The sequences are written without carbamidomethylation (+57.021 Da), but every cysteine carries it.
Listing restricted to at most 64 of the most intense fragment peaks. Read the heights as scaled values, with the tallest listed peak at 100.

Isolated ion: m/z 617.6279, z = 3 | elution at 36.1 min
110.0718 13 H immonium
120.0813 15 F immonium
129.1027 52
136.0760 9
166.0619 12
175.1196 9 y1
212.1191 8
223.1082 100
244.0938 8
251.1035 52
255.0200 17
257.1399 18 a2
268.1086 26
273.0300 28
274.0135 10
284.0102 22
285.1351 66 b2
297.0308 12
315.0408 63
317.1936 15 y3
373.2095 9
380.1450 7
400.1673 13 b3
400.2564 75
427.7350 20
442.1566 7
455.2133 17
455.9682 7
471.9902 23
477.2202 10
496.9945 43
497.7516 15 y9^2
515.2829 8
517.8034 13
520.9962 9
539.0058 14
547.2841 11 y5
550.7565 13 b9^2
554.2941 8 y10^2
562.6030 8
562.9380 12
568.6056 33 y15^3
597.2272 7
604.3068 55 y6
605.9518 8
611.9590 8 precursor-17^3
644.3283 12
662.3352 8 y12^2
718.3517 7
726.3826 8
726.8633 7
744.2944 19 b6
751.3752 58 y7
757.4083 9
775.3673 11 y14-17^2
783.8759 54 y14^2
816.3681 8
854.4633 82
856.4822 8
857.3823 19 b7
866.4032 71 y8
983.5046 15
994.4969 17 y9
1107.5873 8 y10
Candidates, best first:
- FHN(+0.98)QSELKDFGTEAAR, 85%
- FHNQ(+0.98)SELKDFGTEAAR, 15%
Mods: deamidation on N3
Error: +1.3 ppm
Protein's organism: Homo sapiens
Neutral mass: 1849.862 Da
Residues whose order the peaks leave open: S5-E6, T12-E13

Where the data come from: Taxon: Homo sapiens. The proteins had been digested by trypsin. The method of fragmentation was HCD.